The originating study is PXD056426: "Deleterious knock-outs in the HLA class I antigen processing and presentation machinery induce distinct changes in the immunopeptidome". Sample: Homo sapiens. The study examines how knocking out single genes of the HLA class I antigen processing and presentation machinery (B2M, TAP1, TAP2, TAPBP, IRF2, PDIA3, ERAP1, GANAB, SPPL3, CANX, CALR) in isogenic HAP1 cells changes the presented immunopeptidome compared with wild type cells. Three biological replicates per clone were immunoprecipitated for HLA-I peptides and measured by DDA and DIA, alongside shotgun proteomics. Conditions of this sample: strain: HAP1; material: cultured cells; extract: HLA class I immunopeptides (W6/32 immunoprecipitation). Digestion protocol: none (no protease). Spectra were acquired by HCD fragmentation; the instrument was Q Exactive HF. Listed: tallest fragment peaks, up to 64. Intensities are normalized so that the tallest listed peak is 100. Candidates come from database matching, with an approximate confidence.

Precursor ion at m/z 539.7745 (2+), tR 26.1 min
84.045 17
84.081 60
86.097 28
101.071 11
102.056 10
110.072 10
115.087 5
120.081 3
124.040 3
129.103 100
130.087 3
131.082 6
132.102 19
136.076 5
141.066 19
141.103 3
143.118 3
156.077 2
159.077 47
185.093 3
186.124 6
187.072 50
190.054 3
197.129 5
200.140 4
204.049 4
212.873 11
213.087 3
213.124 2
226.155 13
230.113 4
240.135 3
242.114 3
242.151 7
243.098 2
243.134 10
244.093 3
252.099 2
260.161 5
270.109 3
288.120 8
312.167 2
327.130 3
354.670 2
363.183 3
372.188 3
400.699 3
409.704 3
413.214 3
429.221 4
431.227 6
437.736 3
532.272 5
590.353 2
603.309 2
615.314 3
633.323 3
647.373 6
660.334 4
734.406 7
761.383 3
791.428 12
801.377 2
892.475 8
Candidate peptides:
1. GETGSGKTTQI	60%
2. GETGSGKTTQL	35%
Mass alone cannot separate the I and L versions.
Peak labels for the leading candidate: y1 132.102 | y2 260.161 | y5 590.353 | y6 647.373 | y7 734.406 | y8 791.428 | y9 892.475 | b2 187.072 | b3 288.120 | y2-H2O 242.151 | y2-NH3 243.134 | y9-H2O++ 437.736 | b3-H2O 270.109 | b4-H2O 327.130 | b9-H2O 801.377 | a2 159.077 | immonium E-H2O 84.045 | immonium K-NH3 84.081 | immonium L/I 86.097 | immonium Q 101.071 | immonium E 102.056